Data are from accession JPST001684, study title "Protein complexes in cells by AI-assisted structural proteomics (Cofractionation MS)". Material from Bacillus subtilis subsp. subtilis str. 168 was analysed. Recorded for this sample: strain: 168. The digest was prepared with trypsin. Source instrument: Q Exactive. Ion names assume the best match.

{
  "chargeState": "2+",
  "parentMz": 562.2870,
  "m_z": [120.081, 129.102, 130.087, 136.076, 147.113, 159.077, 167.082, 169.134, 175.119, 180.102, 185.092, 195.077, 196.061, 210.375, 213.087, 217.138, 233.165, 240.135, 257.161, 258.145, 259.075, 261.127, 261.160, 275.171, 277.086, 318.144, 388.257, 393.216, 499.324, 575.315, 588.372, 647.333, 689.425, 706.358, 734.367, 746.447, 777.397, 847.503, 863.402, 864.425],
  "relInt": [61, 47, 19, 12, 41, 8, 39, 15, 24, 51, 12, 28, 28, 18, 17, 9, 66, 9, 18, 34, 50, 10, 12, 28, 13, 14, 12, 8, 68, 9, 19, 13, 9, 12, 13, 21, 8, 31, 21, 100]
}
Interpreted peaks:
129.102 y1-H2O
130.087 y1-NH3
147.113 y1
213.087 b2-CH4SO
257.161 y2-H2O
258.145 y2-NH3
259.075 b2-H2O
275.171 y2
277.086 b2
388.257 y3
588.372 y5
689.425 y6
746.447 y7
847.503 y8
What it could be: {"EM[+15.9949]TGTSLIQK": "confident"}
Formula: C46H82N12O18S | Calculated mass: 1122.5591 Da | Precursor mass error: +0.3 ppm | Backbone bonds with an ion: 7 of 9 | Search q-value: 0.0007 | Protein: 2,3-bisphosphoglycerate-independent phosphoglycerate mutase (gpmI, P39773) | Organism: Bacillus subtilis | Residues whose order the peaks leave open: E1-M2, S6-L7